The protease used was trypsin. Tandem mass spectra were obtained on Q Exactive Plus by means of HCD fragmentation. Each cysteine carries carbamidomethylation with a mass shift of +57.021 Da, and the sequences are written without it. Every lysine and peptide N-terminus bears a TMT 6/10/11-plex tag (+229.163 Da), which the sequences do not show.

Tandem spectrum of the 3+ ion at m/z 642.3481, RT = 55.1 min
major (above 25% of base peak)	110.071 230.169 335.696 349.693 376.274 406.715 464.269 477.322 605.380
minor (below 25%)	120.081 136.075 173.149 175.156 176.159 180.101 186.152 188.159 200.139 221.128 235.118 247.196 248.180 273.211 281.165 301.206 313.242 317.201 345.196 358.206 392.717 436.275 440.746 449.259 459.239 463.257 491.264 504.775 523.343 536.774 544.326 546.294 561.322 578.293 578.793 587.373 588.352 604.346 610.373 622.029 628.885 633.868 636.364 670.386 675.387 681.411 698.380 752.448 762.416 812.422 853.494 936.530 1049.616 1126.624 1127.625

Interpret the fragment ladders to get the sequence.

Neutral precursor mass: 1924.022 Da, from m/z 642.3481 at charge 3+.

y series (read from the C-terminus; start 19.018, water plus a proton):
y1 376.274: +357.256 = K(+229.16)
y2 477.322: +101.048 = T
y3 605.380: +128.058 = Q
y4 752.448: +147.068 = F
y5 853.494: +101.046 = T
Going from the last y ion to the whole peptide (MH+): 1071.54 = a gap, left open

Series: b; read from: N-terminus; start: a proton (1.007):
b1 301.206: +300.199 = A with the terminal +229.16
b2 464.269: +163.063 = Y
b3 561.322: +97.053 = P
b4 698.380: +137.058 = H
b5 812.422: +114.042 = N

Joining the ladders at b 812.422 and y 853.494: 260.12 = a gap that fits L/I + M(+15.99), or P + Y (order open)

Combined: AYPHN<gap 260.12>TFQTK. These steps give only the mass of each gap.

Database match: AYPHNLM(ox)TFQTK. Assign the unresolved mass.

Gap 260.12 -> LM(ox) (260.119)
Its calculated mass is 1924.028 Da, and the precursor gives 1924.022.

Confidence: 0.99
Fragment ions:
mz,ion
376.274,y1
477.322,y2
605.380,y3
752.448,y4
853.494,y5
301.206,b1
464.269,b2
561.322,b3
698.380,b4
349.693,b4²⁺
812.422,b5
406.715,b5²⁺
463.257,b6²⁺
536.774,b7²⁺
587.373,y3-H2O
588.352,y3-NH3
936.530,y6-CH4SO
1049.616,y7-CH4SO
578.293,b8-H2O²⁺
273.211,a1
436.275,a2
670.386,a4
235.118,int. PH
110.071,immonium H
120.081,immonium F
136.075,immonium Y
230.169,intact tag
578.793,b8-H2O²⁺ M+1